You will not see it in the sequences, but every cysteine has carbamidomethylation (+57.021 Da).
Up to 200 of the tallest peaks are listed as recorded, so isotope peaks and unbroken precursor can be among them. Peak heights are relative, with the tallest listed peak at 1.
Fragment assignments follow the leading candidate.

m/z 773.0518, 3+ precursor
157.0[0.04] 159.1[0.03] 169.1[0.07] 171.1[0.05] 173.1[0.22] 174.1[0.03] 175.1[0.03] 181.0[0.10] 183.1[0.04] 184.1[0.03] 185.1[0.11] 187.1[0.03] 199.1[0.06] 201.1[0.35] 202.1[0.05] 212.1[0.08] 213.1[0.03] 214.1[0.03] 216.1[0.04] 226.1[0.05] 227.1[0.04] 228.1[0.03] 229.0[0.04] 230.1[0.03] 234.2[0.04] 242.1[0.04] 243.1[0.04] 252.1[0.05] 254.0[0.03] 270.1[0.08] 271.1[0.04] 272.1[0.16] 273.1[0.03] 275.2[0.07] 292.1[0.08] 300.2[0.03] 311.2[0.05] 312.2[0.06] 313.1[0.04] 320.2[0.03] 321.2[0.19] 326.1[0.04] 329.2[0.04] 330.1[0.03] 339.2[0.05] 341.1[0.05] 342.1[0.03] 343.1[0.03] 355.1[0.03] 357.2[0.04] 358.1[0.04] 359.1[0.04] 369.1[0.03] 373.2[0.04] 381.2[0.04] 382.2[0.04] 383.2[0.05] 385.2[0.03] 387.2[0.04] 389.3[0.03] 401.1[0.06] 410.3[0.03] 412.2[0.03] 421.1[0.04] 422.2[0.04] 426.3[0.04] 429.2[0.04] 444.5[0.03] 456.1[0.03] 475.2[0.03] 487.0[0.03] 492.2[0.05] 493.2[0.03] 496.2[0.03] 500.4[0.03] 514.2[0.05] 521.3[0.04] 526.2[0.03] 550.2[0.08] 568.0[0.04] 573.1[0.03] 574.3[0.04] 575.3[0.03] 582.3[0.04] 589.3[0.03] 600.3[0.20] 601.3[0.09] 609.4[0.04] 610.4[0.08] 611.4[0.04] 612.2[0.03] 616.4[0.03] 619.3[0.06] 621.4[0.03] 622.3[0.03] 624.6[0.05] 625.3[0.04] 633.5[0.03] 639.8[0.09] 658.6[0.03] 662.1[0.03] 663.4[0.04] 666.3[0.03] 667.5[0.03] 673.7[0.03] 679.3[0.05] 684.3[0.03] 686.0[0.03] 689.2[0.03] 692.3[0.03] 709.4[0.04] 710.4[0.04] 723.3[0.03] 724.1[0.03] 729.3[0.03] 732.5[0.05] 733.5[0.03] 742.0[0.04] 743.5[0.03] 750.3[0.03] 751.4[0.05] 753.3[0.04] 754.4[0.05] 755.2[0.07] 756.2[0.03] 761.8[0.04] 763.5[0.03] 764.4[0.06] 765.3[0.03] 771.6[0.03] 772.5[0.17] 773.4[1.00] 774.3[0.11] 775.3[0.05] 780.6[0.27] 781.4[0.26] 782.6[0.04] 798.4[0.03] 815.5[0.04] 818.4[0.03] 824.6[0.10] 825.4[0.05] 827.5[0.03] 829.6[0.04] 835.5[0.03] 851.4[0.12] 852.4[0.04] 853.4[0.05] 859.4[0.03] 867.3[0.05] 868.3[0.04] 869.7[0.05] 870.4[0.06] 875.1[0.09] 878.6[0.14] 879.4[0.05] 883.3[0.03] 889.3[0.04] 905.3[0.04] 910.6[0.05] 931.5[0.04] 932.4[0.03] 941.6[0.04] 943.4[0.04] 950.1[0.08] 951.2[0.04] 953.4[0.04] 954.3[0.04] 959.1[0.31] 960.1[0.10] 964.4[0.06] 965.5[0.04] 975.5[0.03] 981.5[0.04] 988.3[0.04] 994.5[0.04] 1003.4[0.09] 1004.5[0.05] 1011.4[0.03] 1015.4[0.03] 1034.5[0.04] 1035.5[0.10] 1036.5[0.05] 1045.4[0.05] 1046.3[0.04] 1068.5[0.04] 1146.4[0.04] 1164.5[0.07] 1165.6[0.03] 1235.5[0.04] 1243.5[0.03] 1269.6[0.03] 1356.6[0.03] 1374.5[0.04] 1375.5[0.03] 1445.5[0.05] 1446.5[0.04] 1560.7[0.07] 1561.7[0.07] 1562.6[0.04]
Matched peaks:
185.1 y1 +R(+10)
321.2 y2 +K(+8)
493.2 y4 +GD
679.3 y6 +EG
851.4 y8 +AT
964.4 y9 +L
1035.5 y10 +A
1164.5 y11 +E
732.5 y15^2
1560.7 y16 +P
824.6 y17^2 +S
875.1 y18^2 +T
910.6 y19^2 +A
959.1 y20^2 +P
201.1 b2 +SL
272.1 b3 +A
401.1 b4 +E
941.6 b21^2
183.1 b2-H2O
383.2 b4-H2O
173.1 a2
550.2 y5 or y17^3
780.6 y16^2 or y7
852.4 y8 13C
965.5 y9 13C
1036.5 y10 13C
1165.6 y11 13C
1561.7 y16 13C
Proposed peptides:
#1 SLAEPATSPGGNAEALATEGGDK(+8)R(+10) [99%]
Modifications: a heavy SILAC label on K23 and a heavy SILAC label on R24
Theoretical neutral mass: 2316.1312 Da
Precursor error: +1.0 ppm
Share of listed intensity explained: 25%
Cleavages seen: 17 of 23
From protein: Zinc finger and BTB domain-containing protein 17 (ZBTB17, Q13105)
Protein positions: 113-136
Organism: Homo sapiens
Order not shown by the fragments: S1-L2, G10-A13, A17-T18, E19-G20

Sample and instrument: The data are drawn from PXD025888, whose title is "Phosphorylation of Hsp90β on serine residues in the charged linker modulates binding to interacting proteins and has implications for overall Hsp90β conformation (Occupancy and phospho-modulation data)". The sample originates from Homo sapiens. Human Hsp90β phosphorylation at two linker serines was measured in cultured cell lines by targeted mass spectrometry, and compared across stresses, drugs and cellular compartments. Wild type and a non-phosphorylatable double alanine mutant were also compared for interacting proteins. The instrument used was Orbitrap Fusion. Expect fragment mass errors of up to 0.5 m/z.